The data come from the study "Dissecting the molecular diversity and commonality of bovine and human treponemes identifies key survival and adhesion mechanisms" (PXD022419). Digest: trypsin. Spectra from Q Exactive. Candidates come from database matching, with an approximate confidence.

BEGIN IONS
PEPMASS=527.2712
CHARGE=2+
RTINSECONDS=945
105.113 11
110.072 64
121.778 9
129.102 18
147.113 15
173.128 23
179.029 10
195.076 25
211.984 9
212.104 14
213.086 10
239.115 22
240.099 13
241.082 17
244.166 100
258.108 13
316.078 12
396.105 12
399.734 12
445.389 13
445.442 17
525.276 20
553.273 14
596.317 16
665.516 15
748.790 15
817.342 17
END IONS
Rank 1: QESINTHPK [confident, 99%]
PTMs: none; Chemical formula: C44H72N14O16; Theoretical neutral mass: 1052.5251 Da; Explained intensity: 52%; Backbone bonds with an ion: 4 of 8; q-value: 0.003; Precursor neutral mass: 1052.528 Da
Peak identities: 147.113 = y1 +K, 244.166 = y2 +P, 596.317 = y5 +NTH, 258.108 = b2 +QE, 129.102 = y1-18, 240.099 = b2-18, 241.082 = b2-17, 239.115 = int. TH, 110.072 = H immonium